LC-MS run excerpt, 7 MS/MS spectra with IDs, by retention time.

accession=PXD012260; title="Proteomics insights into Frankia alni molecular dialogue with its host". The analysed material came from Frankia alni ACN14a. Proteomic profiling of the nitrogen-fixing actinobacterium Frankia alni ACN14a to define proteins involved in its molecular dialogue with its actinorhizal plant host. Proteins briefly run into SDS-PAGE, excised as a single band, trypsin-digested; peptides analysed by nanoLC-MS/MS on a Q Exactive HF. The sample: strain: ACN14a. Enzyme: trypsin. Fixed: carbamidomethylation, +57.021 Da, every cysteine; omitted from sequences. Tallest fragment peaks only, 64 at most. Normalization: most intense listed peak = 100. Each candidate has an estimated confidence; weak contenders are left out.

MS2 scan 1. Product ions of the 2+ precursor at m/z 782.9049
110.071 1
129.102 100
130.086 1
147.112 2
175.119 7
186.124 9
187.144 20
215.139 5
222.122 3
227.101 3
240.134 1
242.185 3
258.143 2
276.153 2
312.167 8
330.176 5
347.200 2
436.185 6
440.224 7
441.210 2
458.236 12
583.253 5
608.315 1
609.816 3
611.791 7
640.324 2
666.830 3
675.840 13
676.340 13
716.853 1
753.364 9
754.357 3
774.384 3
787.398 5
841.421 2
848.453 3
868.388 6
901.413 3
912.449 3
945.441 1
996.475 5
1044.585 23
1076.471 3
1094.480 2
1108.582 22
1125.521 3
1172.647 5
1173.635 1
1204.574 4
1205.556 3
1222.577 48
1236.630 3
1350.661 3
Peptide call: TLKPEKDGLFCEK
How sure: confident
Ions assigned:
110.071 1 ?
129.102 100 y1-18
130.086 1 y1-17
147.112 2 y1
175.119 7 ?
186.124 9 ?
187.144 20 a2
215.139 5 b2
222.122 3 ?
227.101 3 ?
240.134 1 ?
242.185 3 ?
258.143 2 y2-18
276.153 2 y2
312.167 8 ?
330.176 5 ?
347.200 2 ?
436.185 6 y3
440.224 7 ?
441.210 2 ?
458.236 12 ?
583.253 5 y4
608.315 1 ?
609.816 3 ?
611.791 7 y10^2+
640.324 2 ?
666.830 3 y11-18^2+
675.840 13 y11^2+
676.340 13 y11^2+ 13C
716.853 1 ?
753.364 9 y6
754.357 3 ?
774.384 3 precursor-17^2+
787.398 5 ?
841.421 2 ?
848.453 3 ?
868.388 6 y7
901.413 3 ?
912.449 3 ?
945.441 1 ?
996.475 5 y8
1044.585 23 ?
1076.471 3 ?
1094.480 2 ?
1108.582 22 ?
1125.521 3 y9
1172.647 5 ?
1173.635 1 ?
1204.574 4 y10-18
1205.556 3 y10-17
1222.577 48 y10
1236.630 3 ?
1350.661 3 y11

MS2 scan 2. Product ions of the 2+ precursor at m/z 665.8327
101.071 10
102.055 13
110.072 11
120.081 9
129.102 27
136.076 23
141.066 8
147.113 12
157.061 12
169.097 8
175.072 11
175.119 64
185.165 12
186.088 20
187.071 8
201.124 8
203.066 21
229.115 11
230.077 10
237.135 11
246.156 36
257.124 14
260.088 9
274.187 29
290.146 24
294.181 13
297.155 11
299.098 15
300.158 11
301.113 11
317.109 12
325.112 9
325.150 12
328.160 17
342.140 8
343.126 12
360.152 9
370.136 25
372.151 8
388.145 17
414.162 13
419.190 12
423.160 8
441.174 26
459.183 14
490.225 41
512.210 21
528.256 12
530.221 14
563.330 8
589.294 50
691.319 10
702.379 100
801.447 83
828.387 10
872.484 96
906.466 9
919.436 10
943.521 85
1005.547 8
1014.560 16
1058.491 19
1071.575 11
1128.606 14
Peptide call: SDGGAAAVLVAEDR
How sure: confident
Ions assigned:
101.071 10 ?
102.055 13 immonium E
110.072 11 ?
120.081 9 ?
129.102 27 ?
136.076 23 ?
141.066 8 ?
147.113 12 ?
157.061 12 ?
169.097 8 ?
175.072 11 a2
175.119 64 y1
185.165 12 ?
186.088 20 internal-GGA
187.071 8 ?
201.124 8 ?
203.066 21 b2
229.115 11 ?
230.077 10 internal-DGG
237.135 11 ?
246.156 36 ?
257.124 14 internal-GGAA
260.088 9 b3
274.187 29 ?
290.146 24 y2
294.181 13 ?
297.155 11 ?
299.098 15 b4-18
300.158 11 ?
301.113 11 internal-DGGA
317.109 12 b4
325.112 9 ?
325.150 12 ?
328.160 17 ?
342.140 8 ?
343.126 12 ?
360.152 9 a5
370.136 25 b5-18
372.151 8 ?
388.145 17 b5
414.162 13 ?
419.190 12 y3
423.160 8 ?
441.174 26 b6-18
459.183 14 b6
490.225 41 y4
512.210 21 b7-18
528.256 12 ?
530.221 14 b7
563.330 8 ?
589.294 50 y5
691.319 10 ?
702.379 100 y6
801.447 83 y7
828.387 10 ?
872.484 96 y8
906.466 9 ?
919.436 10 ?
943.521 85 y9
1005.547 8 ?
1014.560 16 y10
1058.491 19 ?
1071.575 11 y11
1128.606 14 y12

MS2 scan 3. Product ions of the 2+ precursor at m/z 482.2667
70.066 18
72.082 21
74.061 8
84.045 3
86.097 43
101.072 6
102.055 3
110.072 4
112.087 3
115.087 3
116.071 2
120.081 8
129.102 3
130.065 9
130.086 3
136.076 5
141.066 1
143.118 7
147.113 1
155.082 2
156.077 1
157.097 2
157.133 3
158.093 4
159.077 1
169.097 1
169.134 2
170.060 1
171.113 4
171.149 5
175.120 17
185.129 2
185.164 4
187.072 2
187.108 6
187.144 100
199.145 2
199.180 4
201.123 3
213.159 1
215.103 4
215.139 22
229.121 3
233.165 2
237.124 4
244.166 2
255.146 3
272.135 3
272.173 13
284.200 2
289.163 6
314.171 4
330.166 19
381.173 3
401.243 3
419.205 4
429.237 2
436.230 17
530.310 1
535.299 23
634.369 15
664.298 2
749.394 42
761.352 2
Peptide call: TLDVVFGGR
How sure: confident
Ions assigned:
70.066 18 ?
72.082 21 immonium V
74.061 8 a1
84.045 3 ?
86.097 43 immonium L/I
101.072 6 ?
102.055 3 ?
110.072 4 ?
112.087 3 immonium R-17
115.087 3 ?
116.071 2 ?
120.081 8 immonium F
129.102 3 ?
130.065 9 ?
130.086 3 ?
136.076 5 ?
141.066 1 ?
143.118 7 ?
147.113 1 ?
155.082 2 ?
156.077 1 ?
157.097 2 ?
157.133 3 ?
158.093 4 y1-17
159.077 1 ?
169.097 1 ?
169.134 2 ?
170.060 1 ?
171.113 4 ?
171.149 5 internal-VV-28
175.120 17 y1
185.129 2 ?
185.164 4 ?
187.072 2 ?
187.108 6 internal-DV-28
187.144 100 a2
199.145 2 internal-VV
199.180 4 ?
201.123 3 internal-LD-28
213.159 1 ?
215.103 4 internal-DV
215.139 22 b2
229.121 3 internal-LD
233.165 2 ?
237.124 4 ?
244.166 2 ?
255.146 3 ?
272.135 3 y3-17
272.173 13 ?
284.200 2 ?
289.163 6 y3
314.171 4 internal-DVV
330.166 19 b3
381.173 3 ?
401.243 3 a4
419.205 4 y4-17
429.237 2 b4
436.230 17 y4
530.310 1 ?
535.299 23 y5
634.369 15 y6
664.298 2 ?
749.394 42 y7
761.352 2 ?

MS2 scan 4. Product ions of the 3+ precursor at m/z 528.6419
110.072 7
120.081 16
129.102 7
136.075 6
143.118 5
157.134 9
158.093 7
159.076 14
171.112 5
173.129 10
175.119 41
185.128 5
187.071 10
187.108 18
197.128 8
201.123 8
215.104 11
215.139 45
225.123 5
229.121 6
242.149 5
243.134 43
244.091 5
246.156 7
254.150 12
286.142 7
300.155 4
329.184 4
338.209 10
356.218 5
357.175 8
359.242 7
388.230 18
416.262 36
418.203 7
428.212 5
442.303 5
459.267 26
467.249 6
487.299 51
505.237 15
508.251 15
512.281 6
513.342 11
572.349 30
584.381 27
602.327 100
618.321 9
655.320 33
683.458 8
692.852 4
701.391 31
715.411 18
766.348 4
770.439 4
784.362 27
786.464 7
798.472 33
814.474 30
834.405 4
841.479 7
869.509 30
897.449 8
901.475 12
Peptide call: KTIVAAVDAIDAGIAR
How sure: confident
Ions assigned:
110.072 7 ?
120.081 16 ?
129.102 7 ?
136.075 6 ?
143.118 5 internal-VA-28
157.134 9 internal-AI-28
158.093 7 y1-17
159.076 14 internal-DA-28
171.112 5 internal-VA
173.129 10 ?
175.119 41 y1
185.128 5 internal-AI
187.071 10 internal-DA
187.108 18 internal-VD-28
197.128 8 internal-TI-18
201.123 8 internal-ID-28
215.104 11 internal-VD
215.139 45 internal-TI
225.123 5 ?
229.121 6 internal-ID
242.149 5 internal-VAA
243.134 43 ?
244.091 5 internal-DAG
246.156 7 y2
254.150 12 ?
286.142 7 internal-AVD
300.155 4 internal-DAI
329.184 4 ?
338.209 10 ?
356.218 5 ?
357.175 8 internal-AAVD
359.242 7 y3
388.230 18 ?
416.262 36 y4
418.203 7 ?
428.212 5 ?
442.303 5 b4
459.267 26 ?
467.249 6 ?
487.299 51 y5
505.237 15 ?
508.251 15 ?
512.281 6 ?
513.342 11 b5
572.349 30 ?
584.381 27 b6
602.327 100 y6
618.321 9 ?
655.320 33 ?
683.458 8 ?
692.852 4 ?
701.391 31 ?
715.411 18 y7
766.348 4 ?
770.439 4 ?
784.362 27 ?
786.464 7 ?
798.472 33 b8
814.474 30 ?
834.405 4 ?
841.479 7 ?
869.509 30 b9
897.449 8 ?
901.475 12 y9

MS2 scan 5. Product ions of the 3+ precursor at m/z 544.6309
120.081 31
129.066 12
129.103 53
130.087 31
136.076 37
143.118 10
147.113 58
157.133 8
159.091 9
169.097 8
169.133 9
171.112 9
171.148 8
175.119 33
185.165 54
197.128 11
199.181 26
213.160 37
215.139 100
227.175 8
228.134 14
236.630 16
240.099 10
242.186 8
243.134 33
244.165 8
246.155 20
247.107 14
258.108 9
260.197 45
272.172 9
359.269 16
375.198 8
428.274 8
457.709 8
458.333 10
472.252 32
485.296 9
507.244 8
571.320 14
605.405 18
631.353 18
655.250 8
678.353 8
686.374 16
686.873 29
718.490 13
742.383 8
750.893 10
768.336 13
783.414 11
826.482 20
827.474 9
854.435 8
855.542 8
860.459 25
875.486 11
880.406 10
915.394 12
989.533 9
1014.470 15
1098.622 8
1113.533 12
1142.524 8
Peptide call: LEQYENHLFVVLK
How sure: confident
Ions assigned:
120.081 31 immonium F
129.066 12 ?
129.103 53 y1-18
130.087 31 y1-17
136.076 37 immonium Y
143.118 10 ?
147.113 58 y1
157.133 8 ?
159.091 9 ?
169.097 8 ?
169.133 9 ?
171.112 9 ?
171.148 8 ?
175.119 33 ?
185.165 54 internal-VL-28
197.128 11 ?
199.181 26 ?
213.160 37 internal-VL
215.139 100 a2
227.175 8 ?
228.134 14 ?
236.630 16 ?
240.099 10 internal-EQ-18
242.186 8 y2-18
243.134 33 b2
244.165 8 ?
246.155 20 ?
247.107 14 ?
258.108 9 internal-EQ
260.197 45 y2
272.172 9 ?
359.269 16 y3
375.198 8 ?
428.274 8 y7^2+
457.709 8 b7^2+
458.333 10 y4
472.252 32 ?
485.296 9 y8^2+
507.244 8 ?
571.320 14 ?
605.405 18 y5
631.353 18 y10^2+
655.250 8 ?
678.353 8 ?
686.374 16 y11-18^2+
686.873 29 y11-17^2+
718.490 13 y6
742.383 8 ?
750.893 10 y12-18^2+
768.336 13 ?
783.414 11 ?
826.482 20 ?
827.474 9 ?
854.435 8 ?
855.542 8 y7
860.459 25 ?
875.486 11 ?
880.406 10 ?
915.394 12 ?
989.533 9 ?
1014.470 15 ?
1098.622 8 y9
1113.533 12 ?
1142.524 8 ?

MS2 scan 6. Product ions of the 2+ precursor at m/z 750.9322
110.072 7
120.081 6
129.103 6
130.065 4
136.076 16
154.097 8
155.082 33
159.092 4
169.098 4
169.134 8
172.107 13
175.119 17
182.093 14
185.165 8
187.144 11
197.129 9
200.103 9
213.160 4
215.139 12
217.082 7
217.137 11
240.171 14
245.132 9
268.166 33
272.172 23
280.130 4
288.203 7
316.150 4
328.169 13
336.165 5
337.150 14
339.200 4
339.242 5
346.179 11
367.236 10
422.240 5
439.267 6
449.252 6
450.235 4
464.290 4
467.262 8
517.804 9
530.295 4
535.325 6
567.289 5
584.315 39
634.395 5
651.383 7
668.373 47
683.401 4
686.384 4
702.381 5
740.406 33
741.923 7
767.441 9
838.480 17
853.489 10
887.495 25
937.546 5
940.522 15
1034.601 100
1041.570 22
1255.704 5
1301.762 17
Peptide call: QAPGLPVAVPGIEPR
How sure: confident
Ions assigned:
110.072 7 ?
120.081 6 ?
129.103 6 ?
130.065 4 ?
136.076 16 ?
154.097 8 ?
155.082 33 internal-PG
159.092 4 ?
169.098 4 internal-AP
169.134 8 internal-PV-28
172.107 13 a2
175.119 17 y1
182.093 14 b2-18
185.165 8 ?
187.144 11 ?
197.129 9 internal-PV
200.103 9 b2
213.160 4 ?
215.139 12 ?
217.082 7 ?
217.137 11 ?
240.171 14 ?
245.132 9 ?
268.166 33 internal-PGL
272.172 23 y2
280.130 4 b3-17
288.203 7 ?
316.150 4 ?
328.169 13 ?
336.165 5 b4-18
337.150 14 b4-17
339.200 4 internal-APGL
339.242 5 ?
346.179 11 ?
367.236 10 internal-GLPV
422.240 5 ?
439.267 6 a5
449.252 6 b5-18
450.235 4 b5-17
464.290 4 internal-PGLPV
467.262 8 b5
517.804 9 y10^2+
530.295 4 ?
535.325 6 internal-PGLPVA
567.289 5 ?
584.315 39 ?
634.395 5 ?
651.383 7 y13^2+
668.373 47 y6
683.401 4 ?
686.384 4 ?
702.381 5 ?
740.406 33 ?
741.923 7 precursor-18^2+
767.441 9 y7
838.480 17 y8
853.489 10 ?
887.495 25 ?
937.546 5 y9
940.522 15 ?
1034.601 100 y10
1041.570 22 ?
1255.704 5 ?
1301.762 17 y13

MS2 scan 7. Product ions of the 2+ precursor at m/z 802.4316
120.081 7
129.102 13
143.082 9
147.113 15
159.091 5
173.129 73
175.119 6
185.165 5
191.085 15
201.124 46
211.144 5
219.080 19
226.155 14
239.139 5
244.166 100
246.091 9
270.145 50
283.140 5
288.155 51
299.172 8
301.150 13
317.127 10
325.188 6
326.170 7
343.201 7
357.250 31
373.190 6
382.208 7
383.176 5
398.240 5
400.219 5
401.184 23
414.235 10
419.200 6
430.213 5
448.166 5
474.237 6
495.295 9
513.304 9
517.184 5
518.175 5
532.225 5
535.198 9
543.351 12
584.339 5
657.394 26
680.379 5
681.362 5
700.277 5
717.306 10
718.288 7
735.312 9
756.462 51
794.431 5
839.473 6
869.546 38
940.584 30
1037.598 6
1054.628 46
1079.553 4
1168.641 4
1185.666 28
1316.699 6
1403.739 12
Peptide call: SLSMMNAIVNSVLPK
How sure: confident
Ions assigned:
120.081 7 ?
129.102 13 y1-18
143.082 9 ?
147.113 15 y1
159.091 5 ?
173.129 73 a2
175.119 6 ?
185.165 5 ?
191.085 15 internal-SM-28
201.124 46 b2
211.144 5 internal-LP
219.080 19 internal-SM
226.155 14 y2-18
239.139 5 ?
244.166 100 y2
246.091 9 internal-MN
270.145 50 b3-18
283.140 5 internal-VNS-18
288.155 51 b3
299.172 8 internal-NAI
301.150 13 internal-VNS
317.127 10 internal-MNA
325.188 6 ?
326.170 7 ?
343.201 7 ?
357.250 31 y3
373.190 6 ?
382.208 7 ?
383.176 5 ?
398.240 5 internal-NAIV
400.219 5 internal-VNSV
401.184 23 b4-18
414.235 10 internal-IVNS
419.200 6 b4
430.213 5 internal-MNAI
448.166 5 internal-MMNA
474.237 6 ?
495.295 9 ?
513.304 9 ?
517.184 5 ?
518.175 5 ?
532.225 5 b5-18
535.198 9 ?
543.351 12 y5
584.339 5 ?
657.394 26 y6
680.379 5 ?
681.362 5 ?
700.277 5 ?
717.306 10 b7-18
718.288 7 b7-17
735.312 9 b7
756.462 51 y7
794.431 5 ?
839.473 6 ?
869.546 38 y8
940.584 30 y9
1037.598 6 y10-17
1054.628 46 y10
1079.553 4 ?
1168.641 4 y11-17
1185.666 28 y11
1316.699 6 y12
1403.739 12 y13